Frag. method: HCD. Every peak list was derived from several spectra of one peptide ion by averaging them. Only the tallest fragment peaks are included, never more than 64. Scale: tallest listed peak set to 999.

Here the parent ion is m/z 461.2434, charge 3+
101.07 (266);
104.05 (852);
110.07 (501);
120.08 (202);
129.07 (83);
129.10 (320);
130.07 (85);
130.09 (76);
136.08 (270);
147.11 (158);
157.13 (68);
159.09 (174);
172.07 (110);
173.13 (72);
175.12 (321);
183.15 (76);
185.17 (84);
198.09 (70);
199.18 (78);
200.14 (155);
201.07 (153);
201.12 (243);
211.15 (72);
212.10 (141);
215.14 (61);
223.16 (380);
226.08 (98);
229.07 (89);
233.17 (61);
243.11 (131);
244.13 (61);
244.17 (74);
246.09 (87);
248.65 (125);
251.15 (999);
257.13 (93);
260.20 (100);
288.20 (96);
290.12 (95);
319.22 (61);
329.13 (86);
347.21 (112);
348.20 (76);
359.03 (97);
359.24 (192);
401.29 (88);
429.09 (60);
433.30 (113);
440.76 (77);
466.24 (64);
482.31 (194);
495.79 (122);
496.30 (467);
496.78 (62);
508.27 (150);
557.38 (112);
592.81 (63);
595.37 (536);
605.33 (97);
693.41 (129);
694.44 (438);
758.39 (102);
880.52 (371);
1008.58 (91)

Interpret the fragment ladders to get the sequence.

Precursor at m/z 461.2434 and 3+, hence neutral mass 1380.708 Da.

y series, reading in from the C-terminus, initial value water plus a proton (19.018):
y1 175.12: +156.10 = R
y2 288.20: +113.08 = L/I
y3 359.24: +71.04 = A
y4 496.30: +137.06 = H
y5 595.37: +99.07 = V
y6 694.44: +99.07 = V
y7 880.52: +186.08 = W
y8 1008.58: +128.06 = Q
Subtracting the last y ion from MH+: 373.14 = a stretch of undetermined residues

What the steps support is [373.14]QWVVHALR; they leave the rest open. Mass does not tell L from I, so L stands for either.

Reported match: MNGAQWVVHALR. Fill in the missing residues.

- MNGA: calculated 373.142, observed 373.14
The whole peptide comes to 1380.708 Da, against 1380.708 measured.

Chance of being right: 99%
Labelled peaks: 175.12 [y1]; 288.20 [y2]; 359.24 [y3]; 496.30 [y4]; 248.65 [y4 2+]; 595.37 [y5]; 694.44 [y6]; 880.52 [y7]; 440.76 [y7 2+]; 1008.58 [y8]; 246.09 [b2]; 229.07 [b2-NH3]; 243.11 [int(NGA)]; 257.13 [int(GAQ)]; 101.07 [immonium Q]; 104.05 [immonium M]; 110.07 [immonium H]; 159.09 [immonium W]